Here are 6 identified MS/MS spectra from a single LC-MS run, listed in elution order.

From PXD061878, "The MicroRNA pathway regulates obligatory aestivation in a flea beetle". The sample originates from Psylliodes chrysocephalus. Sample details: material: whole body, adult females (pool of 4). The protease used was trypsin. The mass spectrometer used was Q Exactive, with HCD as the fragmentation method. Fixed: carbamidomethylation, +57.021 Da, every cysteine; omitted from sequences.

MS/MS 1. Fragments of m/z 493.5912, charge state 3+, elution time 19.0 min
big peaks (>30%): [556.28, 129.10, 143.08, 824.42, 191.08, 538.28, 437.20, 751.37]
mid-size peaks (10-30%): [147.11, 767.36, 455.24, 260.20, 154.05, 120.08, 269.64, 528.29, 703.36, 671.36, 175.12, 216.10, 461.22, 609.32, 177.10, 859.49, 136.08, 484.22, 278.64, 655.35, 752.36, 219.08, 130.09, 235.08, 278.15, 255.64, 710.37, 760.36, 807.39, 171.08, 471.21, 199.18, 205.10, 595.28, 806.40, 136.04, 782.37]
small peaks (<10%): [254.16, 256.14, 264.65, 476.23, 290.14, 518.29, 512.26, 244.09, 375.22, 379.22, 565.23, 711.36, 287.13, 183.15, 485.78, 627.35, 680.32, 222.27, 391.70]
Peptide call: RPSNTVNTAYDLK (confidence 0.99)
Peak identities: y1-H2O at 129.10; y1-NH3 at 130.09; Imm-Y at 136.08; y1 at 147.11; b2 at 254.16; y2 at 260.20; b5-H2O²⁺ at 269.64; b5²⁺ at 278.64; int. NTA at 287.13; y3 at 375.22; b4 at 455.24; y4 at 538.28; b5 at 556.28; y5 at 609.32; a6 at 627.35; b6 at 655.35; y6 at 710.37; b7-NH3 at 752.36; y7-H2O at 806.40; y7-NH3 at 807.39; y7 at 824.42

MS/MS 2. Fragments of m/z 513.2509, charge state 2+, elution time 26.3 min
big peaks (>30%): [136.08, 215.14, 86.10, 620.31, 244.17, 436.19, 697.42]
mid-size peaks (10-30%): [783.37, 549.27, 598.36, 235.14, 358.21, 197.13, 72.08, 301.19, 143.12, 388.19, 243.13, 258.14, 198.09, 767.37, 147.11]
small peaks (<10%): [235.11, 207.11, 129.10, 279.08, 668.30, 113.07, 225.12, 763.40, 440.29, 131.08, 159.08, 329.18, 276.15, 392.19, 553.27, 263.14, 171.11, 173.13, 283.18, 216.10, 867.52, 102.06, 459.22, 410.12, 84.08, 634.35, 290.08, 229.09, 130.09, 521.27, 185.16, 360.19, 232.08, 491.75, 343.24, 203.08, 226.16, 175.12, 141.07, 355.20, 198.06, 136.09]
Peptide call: ELYAICEK (confidence 0.99)
Peak identities: Imm-K-NH3 at 84.08; Imm-L/I at 86.10; a1 at 102.06; y1-H2O at 129.10; y1-NH3 at 130.09; Imm-Y at 136.08; y1 at 147.11; int. YA-CO at 207.11; a2 at 215.14; b2-H2O at 225.12; int. YA at 235.11; b2 at 243.13; y2-H2O at 258.14; y2 at 276.15; int. CE at 290.08; b3-H2O at 388.19; y6²⁺ at 392.19; y3 at 436.19; b4-H2O at 459.22; y4 at 549.27; y5 at 620.31; y6 at 783.37
Probably mixed in: GTGIVSAPVPK, charge 2, m/z 513.30; its peaks: b2 at 159.08; b3 at 216.10; y2 at 244.17; b4 at 329.18; y3 at 343.24; y4 at 440.29; y6 at 598.36; y7 at 697.42; y9 at 867.52

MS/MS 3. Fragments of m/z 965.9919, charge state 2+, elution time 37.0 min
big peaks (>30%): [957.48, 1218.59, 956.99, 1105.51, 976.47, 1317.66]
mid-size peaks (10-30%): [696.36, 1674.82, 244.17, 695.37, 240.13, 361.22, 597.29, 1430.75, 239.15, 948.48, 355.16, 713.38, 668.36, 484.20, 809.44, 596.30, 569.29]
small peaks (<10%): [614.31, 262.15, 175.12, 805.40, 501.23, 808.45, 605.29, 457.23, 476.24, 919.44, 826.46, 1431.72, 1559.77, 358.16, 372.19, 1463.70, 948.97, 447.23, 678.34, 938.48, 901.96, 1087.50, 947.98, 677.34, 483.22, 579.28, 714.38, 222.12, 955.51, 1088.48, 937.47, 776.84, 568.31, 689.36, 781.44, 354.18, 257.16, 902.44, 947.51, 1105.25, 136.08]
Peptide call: QKDELVIEGNSLEDVSR (confidence 0.99)
Peak identities: y1 at 175.12; b2-H2O at 239.15; b2-NH3 at 240.13; b2 at 257.16; y2 at 262.15; b3-H2O at 354.18; b3-NH3 at 355.16; int. DEL at 358.16; y3 at 361.22; b3 at 372.19; int. DELV at 457.23; y4 at 476.24; b4-H2O at 483.22; b4-NH3 at 484.20; b4 at 501.23; b5-H2O at 596.30; b5-NH3 at 597.29; y5 at 605.29; b5 at 614.31; b6-H2O at 695.37; b6-NH3 at 696.36; b6 at 713.38; y7 at 805.40; b7-H2O at 808.45; b7-NH3 at 809.44; b7 at 826.46; y16²⁺ at 901.96; y8 at 919.44; b8-NH3 at 938.48; b8 at 955.51; prec-H2O²⁺ at 956.99; prec-NH3²⁺ at 957.48; y9 at 976.47; y10-H2O at 1087.50; y10-NH3 at 1088.48; y10 at 1105.51; y11 at 1218.59; y12 at 1317.66; y13 at 1430.75; y15 at 1674.82

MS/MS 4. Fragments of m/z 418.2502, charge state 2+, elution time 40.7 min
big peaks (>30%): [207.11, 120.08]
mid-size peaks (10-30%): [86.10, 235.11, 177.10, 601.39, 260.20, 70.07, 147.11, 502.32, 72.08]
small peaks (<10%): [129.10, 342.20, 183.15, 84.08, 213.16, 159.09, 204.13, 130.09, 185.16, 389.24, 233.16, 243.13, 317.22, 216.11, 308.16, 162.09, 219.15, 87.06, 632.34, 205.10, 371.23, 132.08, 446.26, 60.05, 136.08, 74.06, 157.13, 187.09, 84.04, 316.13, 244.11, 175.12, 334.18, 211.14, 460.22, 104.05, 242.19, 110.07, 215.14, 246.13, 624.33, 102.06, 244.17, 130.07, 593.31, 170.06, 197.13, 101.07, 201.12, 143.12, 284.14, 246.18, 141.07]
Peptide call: SFVLEIK (confidence 0.99)
Peak identities: a1 at 60.05; Imm-V at 72.08; Imm-E-H2O at 84.04; Imm-K-NH3 at 84.08; Imm-L/I at 86.10; Imm-E at 102.06; Imm-F at 120.08; y1-H2O at 129.10; y1-NH3 at 130.09; y1 at 147.11; int. VL-CO at 185.16; a2 at 207.11; int. VL at 213.16; int. LE-CO at 215.14; b2 at 235.11; y2-H2O at 242.19; int. LE at 243.13; y2 at 260.20; b3 at 334.18; int. VLE at 342.20; y3-H2O at 371.23; y3 at 389.24; y4 at 502.32; y5 at 601.39

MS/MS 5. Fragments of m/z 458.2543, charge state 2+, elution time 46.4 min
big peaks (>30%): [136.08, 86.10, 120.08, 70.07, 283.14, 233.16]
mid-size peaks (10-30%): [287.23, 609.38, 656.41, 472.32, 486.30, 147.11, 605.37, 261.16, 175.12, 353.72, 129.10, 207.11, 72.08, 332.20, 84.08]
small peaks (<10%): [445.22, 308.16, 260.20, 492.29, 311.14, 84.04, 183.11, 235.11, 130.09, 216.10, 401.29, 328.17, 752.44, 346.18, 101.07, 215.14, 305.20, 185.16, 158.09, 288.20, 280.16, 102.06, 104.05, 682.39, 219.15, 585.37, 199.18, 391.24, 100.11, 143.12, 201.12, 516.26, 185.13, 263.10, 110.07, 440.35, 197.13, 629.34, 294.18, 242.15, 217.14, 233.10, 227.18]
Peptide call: YFLTMIK (confidence 0.99)
Peak identities: Imm-K-NH3 at 84.08; Imm-L/I at 86.10; Imm-M at 104.05; Imm-F at 120.08; y1-H2O at 129.10; y1-NH3 at 130.09; Imm-Y at 136.08; y1 at 147.11; int. LT-H2O at 197.13; int. LT at 215.14; int. TM at 233.10; int. FL-CO at 233.16; y2 at 260.20; int. FL at 261.16; a2 at 283.14; y5-H2O²⁺ at 294.18; b2 at 311.14; int. LTM-H2O at 328.17; int. LTM at 346.18; y3 at 391.24; y4 at 492.29; y5 at 605.37; y6 at 752.44

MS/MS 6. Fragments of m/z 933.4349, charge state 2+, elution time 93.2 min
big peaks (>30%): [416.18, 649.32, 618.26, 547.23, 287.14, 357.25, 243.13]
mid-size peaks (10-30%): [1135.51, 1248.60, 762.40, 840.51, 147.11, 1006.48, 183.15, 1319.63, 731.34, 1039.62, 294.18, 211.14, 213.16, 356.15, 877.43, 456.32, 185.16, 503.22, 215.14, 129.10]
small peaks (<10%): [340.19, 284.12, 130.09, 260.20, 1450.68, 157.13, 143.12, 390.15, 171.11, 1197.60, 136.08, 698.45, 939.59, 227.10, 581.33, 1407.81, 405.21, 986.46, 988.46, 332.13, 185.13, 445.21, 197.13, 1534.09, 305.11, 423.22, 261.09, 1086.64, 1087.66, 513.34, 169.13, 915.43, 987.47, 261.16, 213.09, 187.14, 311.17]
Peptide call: (+42.01)-MIEMALEEDLPEEFK (confidence 0.99)
Peak identities: y1-H2O at 129.10; y1-NH3 at 130.09; y1 at 147.11; int. AL-CO at 157.13; int. LP-CO at 183.15; int. AL at 185.13; int. LP at 211.14; int. IE-CO at 215.14; int. PE at 227.10; int. IE at 243.13; int. EM at 261.09; b2 at 287.14; y2 at 294.18; int. EMA at 332.13; int. LPE at 340.19; int. PEE at 356.15; y3-H2O at 405.21; b3 at 416.18; y3 at 423.22; int. IEMA at 445.21; b4 at 547.23; b5 at 618.26; y5 at 649.32; b6 at 731.34; y6 at 762.40; y7 at 877.43; y8-H2O at 988.46; y8 at 1006.48; y9 at 1135.51; y10 at 1248.60; y11 at 1319.63; y12 at 1450.68